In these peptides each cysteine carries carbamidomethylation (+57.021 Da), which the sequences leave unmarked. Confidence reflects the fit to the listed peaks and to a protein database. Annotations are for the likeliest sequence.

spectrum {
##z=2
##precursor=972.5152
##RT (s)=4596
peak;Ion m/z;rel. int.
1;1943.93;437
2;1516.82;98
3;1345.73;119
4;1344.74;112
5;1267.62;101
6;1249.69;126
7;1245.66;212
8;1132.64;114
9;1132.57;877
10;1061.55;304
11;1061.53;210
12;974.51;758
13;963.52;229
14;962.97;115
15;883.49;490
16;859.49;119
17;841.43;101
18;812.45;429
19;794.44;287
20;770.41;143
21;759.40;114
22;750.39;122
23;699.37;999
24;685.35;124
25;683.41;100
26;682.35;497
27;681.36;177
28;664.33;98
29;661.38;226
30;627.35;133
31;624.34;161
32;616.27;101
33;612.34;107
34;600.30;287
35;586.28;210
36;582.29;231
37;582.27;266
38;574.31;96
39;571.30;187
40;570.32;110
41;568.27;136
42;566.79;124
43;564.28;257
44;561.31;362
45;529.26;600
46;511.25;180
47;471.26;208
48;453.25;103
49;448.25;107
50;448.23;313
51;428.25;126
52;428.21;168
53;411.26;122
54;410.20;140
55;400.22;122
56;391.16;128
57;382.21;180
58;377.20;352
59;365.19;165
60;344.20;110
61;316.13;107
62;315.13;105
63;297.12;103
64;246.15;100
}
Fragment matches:
246.15 y2 +AR
377.20 y3 +M
448.23 y4 +A
561.31 y5 +I
859.49 y8 +QAV
974.51 y9 +D
1061.53 y10 +S
1132.57 y11 +A
566.79 y11++
1245.66 y12 +I
1344.74 y13 +V
1516.82 y15 +TA
315.13 b3 +EAN
428.21 b4 +I
529.26 b5 +T
600.30 b6 +A
699.37 b7 +V
812.45 b8 +I
883.49 b9 +A
750.39 y15-NH3++
297.12 b3-H2O
410.20 b4-H2O
511.25 b5-H2O
582.29 b6-H2O
681.36 b7-H2O
682.35 b7-NH3
794.44 b8-H2O
1267.62 b13-NH3
400.22 a4
963.52 parent-H2O++
1345.73 y13 M+1
Ranked matches: {"EANITAVIASDQAVIAMAR": 0.99}
Modified residues: none
Molecular formula: C82H142N24O28S
Calculated monoisotopic mass: 1943.0146 Da
Error: +0.6 ppm
Explained intensity: 64%
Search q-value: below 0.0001
Observed mass: 1943.016 Da
Residues the ladder does not order: E1-N3, Q12-V14, A18-R19

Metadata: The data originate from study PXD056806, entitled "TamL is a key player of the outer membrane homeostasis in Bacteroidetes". In terms of species, the sample is from Flavobacterium johnsoniae. The sample: medium: CYE medium. The protein sample was treated with trypsin for digestion. Mass spectrometer used: timsTOF Pro.